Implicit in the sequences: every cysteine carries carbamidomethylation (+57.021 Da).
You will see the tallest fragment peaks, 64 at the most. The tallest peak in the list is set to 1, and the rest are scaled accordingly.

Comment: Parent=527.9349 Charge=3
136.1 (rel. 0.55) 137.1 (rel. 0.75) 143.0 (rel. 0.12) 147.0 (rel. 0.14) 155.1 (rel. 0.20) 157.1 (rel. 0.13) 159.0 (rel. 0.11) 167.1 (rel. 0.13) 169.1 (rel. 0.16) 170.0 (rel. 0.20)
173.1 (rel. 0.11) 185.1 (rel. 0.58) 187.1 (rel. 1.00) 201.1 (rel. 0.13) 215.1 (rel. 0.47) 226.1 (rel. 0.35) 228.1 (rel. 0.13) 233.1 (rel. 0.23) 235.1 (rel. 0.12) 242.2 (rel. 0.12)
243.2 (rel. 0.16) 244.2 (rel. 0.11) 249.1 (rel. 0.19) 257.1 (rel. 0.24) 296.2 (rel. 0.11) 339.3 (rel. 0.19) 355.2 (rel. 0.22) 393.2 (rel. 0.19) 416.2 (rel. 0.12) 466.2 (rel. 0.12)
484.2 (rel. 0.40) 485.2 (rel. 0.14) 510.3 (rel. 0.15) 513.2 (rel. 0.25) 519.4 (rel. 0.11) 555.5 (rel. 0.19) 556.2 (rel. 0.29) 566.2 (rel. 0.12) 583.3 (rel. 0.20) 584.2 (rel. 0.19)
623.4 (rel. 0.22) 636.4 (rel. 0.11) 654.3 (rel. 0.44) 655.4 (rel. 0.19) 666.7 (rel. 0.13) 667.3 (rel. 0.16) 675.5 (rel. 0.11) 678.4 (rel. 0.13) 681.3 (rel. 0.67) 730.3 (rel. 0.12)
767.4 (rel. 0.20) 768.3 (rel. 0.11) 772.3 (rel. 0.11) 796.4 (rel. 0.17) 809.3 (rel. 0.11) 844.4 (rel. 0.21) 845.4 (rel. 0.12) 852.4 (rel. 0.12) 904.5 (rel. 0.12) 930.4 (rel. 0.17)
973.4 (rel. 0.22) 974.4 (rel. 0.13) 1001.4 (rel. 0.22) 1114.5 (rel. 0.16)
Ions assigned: 185.1 y1 +R[+10.0083]; 355.2 y3 +VA; 484.2 y4 +E; 583.3 y5 +V; 730.3 y6 +F; 844.4 y7 +N; 973.4 y8 +E; 556.2 y9++ +H; 215.1 b2 +TL; 852.4 b7; 167.1 y1-H2O; 466.2 y4-H2O; 566.2 y5-NH3; 187.1 a2; 485.2 y4 M+1; 845.4 y7 M+1; 974.4 y8 M+1
Assignment: TLEQHENFVEVAR[+10.0083] - 99%
Modified residues: a heavy SILAC label on R13; Chemical formula: C62[13C]6H106N16[15N]4O23; Theoretical neutral mass: 1580.7822 Da; Bond coverage: 9 of 12; From protein: Ankyrin-1 (ANK1, P16157); Measured neutral mass: 1580.783 Da; Order not fixed by the main ion series: T1-L2, E3-Q4, V11-A12

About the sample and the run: Species of origin: Homo sapiens. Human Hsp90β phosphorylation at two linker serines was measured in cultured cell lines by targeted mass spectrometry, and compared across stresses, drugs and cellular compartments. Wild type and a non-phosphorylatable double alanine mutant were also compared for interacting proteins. Acquisition instrument: Orbitrap Fusion. Expect fragment mass errors of up to 0.5 m/z.